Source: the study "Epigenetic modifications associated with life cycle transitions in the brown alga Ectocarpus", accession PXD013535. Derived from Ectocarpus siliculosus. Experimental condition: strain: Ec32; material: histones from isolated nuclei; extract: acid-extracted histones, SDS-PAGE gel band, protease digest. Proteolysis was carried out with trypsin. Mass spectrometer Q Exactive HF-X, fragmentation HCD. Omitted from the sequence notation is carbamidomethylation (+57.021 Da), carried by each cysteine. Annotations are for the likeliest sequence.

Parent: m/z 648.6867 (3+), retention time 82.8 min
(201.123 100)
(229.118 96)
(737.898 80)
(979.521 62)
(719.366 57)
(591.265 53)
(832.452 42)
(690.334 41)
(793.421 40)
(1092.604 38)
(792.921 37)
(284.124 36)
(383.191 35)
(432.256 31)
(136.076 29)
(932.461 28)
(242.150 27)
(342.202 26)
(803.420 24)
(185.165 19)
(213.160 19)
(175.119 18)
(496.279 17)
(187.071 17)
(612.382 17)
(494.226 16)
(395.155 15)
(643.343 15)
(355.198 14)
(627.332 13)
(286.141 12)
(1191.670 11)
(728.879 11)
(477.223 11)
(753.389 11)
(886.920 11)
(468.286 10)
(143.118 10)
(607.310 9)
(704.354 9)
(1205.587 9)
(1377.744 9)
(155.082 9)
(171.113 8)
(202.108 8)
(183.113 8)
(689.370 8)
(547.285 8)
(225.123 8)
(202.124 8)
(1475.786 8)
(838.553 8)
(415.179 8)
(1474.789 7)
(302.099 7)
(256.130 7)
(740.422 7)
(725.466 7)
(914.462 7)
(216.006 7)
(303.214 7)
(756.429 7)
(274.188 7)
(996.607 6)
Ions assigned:
mz,ion
303.21,y2 +RK
432.26,y3 +E
547.29,y4 +D
719.37,y6 +AT
832.45,y7 +I
979.52,y8 +F
1092.60,y9 +L
1191.67,y10 +V
1377.74,y12 +GE
689.37,y12^2
1474.79,y13 +P
737.90,y13^2
229.12,b2 +DL
342.20,b3 +I
792.92,y14-H2O^2
793.42,y14-NH3^2
607.31,b6-NH3
201.12,a2
155.08,PG internal
185.17,VL-CO internal
187.07,GE internal
213.16,VL internal
242.15,IQ internal
284.12,PGE internal
286.14,GEV internal
383.19,PGEV internal
496.28,PGEVL internal
643.34,PGEVLF internal
1475.79,y13+i
Call: DLIQPGEVLFIATDERK 0.99
Mods: none; Elemental formula: C87H142N22O28; Calculated mass: 1943.0364 Da; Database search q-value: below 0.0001; Source protein: O-fucosyltransferase family protein (Esi_0078_0067, D8LT53); Residues: 445-461; Species: Ectocarpus siliculosus; Residues the ladder does not order: D1-L2, G6-E7, A12-T13, R16-K17